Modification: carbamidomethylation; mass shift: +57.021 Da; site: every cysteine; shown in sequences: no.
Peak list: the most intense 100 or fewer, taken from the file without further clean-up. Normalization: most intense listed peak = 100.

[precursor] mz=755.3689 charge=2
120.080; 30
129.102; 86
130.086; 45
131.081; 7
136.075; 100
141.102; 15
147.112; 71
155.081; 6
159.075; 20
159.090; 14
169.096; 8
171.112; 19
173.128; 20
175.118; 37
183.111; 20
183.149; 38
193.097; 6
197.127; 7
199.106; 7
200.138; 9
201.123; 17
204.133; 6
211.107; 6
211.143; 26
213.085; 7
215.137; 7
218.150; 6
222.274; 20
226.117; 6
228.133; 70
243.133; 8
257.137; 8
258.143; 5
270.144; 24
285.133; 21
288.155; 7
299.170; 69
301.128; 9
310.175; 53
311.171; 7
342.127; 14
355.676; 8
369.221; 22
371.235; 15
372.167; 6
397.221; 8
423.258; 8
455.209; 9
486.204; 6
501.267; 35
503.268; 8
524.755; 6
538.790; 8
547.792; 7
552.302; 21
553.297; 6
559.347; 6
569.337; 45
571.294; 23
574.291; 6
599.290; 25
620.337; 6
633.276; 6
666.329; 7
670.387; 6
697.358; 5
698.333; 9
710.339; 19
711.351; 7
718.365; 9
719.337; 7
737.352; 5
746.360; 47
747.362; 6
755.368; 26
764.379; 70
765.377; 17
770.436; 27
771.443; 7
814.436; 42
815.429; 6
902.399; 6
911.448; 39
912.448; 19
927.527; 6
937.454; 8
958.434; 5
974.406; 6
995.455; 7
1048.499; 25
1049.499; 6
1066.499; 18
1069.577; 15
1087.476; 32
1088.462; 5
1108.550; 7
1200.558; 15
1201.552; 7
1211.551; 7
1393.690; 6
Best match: INAYHFPDELYK - 0.99
Mods: none | Chemical formula: C72H100N16O20 | Backbone bonds with an ion: 9 of 11 | Protein match: Ufm1-specific protease 2 (Ufsp2, Q99K23) | Residues: 238-249 | Taxon: Mus musculus | Order not fixed by the main ion series: I1-N2, P7-D8
Matched peaks: 147.112 -> y1 | 310.175 -> y2 | 423.258 -> y3 | 552.302 -> y4 | 764.379 -> y6 | 911.448 -> y7 | 1048.499 -> y8 | 524.755 -> y8(2+) | 1211.551 -> y9 | 228.133 -> b2 | 299.170 -> b3 | 599.290 -> b5 | 746.360 -> b6 | 958.434 -> b8 | 1087.476 -> b9 | 1200.558 -> b10 | 129.102 -> y1-H2O | 130.086 -> y1-NH3 | 211.107 -> b2-NH3 | 200.138 -> a2 | 571.294 -> a5 | 718.365 -> a6 | 755.368 -> precursor(2+) | 213.085 -> internal PD | 215.137 -> internal EL-CO | 243.133 -> internal EL | 257.137 -> internal HF-CO | 285.133 -> internal HF | 301.128 -> internal YH | 342.127 -> internal PDE | 372.167 -> internal AYH | 455.209 -> internal PDEL | 486.204 -> internal NAYH | 120.080 -> imm. F | 136.075 -> imm. Y | 747.362 -> b6 13C | 765.377 -> y6 13C | 912.448 -> y7 13C | 1049.499 -> y8 13C | 1201.552 -> b10 13C

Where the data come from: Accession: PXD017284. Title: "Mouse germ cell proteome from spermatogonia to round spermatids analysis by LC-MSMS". The sample analysed here came from Mus musculus. Sample conditions: material: male germ cells; fraction: fraction 2. Protein cleavage by trypsin. Instrument: Q Exactive HF, HCD.